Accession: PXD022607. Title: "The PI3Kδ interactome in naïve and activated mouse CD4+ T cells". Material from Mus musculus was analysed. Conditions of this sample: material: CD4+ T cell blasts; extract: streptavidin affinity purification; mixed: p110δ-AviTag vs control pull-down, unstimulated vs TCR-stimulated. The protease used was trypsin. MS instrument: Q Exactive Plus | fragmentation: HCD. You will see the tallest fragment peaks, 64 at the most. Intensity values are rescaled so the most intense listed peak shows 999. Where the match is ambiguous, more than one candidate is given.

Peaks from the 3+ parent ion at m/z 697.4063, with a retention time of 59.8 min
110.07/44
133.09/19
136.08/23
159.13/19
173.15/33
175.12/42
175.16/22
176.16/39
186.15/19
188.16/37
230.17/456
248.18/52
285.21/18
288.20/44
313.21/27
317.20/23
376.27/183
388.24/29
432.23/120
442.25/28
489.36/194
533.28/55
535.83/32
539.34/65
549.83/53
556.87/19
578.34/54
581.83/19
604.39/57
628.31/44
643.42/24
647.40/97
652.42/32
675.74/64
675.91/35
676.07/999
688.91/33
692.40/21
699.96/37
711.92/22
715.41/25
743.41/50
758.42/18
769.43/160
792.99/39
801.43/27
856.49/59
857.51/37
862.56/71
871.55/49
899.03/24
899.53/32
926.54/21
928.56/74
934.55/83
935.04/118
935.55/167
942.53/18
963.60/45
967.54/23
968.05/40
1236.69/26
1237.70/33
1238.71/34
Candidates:
  [TMT6plex]-M[Oxidation]EGELK[TMT6plex]GPGIDIK[TMT6plex] - 0.99
PTMs: a TMT 6/10/11-plex tag on the N-terminus, oxidation on M1, a TMT 6/10/11-plex tag on K6 and a TMT 6/10/11-plex tag on K13
Theoretical neutral mass: 2089.2062 Da
Bonds covered: 9 of 12
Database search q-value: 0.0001
From protein: AHNAK nucleoprotein (Ahnak, E9Q616)
Protein positions: 4188-4200
Species: Mus musculus
Neutral mass: 2089.197 Da
Assigned peaks:
110.07/44 [?]
133.09/19 [?]
136.08/23 [?]
159.13/19 [?]
173.15/33 [?]
175.12/42 [?]
175.16/22 [?]
176.16/39 [?]
186.15/19 [?]
188.16/37 [?]
230.17/456 [intact tag]
248.18/52 [?]
285.21/18 [?]
288.20/44 [?]
313.21/27 [?]
317.20/23 [?]
376.27/183 [y1]
388.24/29 [?]
432.23/120 [?]
442.25/28 [b2-CH4SO]
489.36/194 [y2]
533.28/55 [?]
535.83/32 [?]
539.34/65 [?]
549.83/53 [?]
556.87/19 [?]
578.34/54 [?]
581.83/19 [b6(2+)]
604.39/57 [y3]
628.31/44 [b4-CH4SO]
643.42/24 [y8(2+)]
647.40/97 [?]
652.42/32 [?]
675.74/64 [?]
675.91/35 [?]
676.07/999 [parent-CH4SO(3+)]
688.91/33 [?]
692.40/21 [?]
699.96/37 [y9(2+)]
711.92/22 [?]
715.41/25 [?]
743.41/50 [?]
758.42/18 [?]
769.43/160 [?]
792.99/39 [y11(2+)]
801.43/27 [b11(2+)]
856.49/59 [?]
857.51/37 [y12(2+)]
862.56/71 [?]
871.55/49 [y6]
899.03/24 [?]
899.53/32 [?]
926.54/21 [?]
928.56/74 [y7]
934.55/83 [?]
935.04/118 [?]
935.55/167 [?]
942.53/18 [?]
963.60/45 [?]
967.54/23 [?]
968.05/40 [?]
1236.69/26 [?]
1237.70/33 [?]
1238.71/34 [?]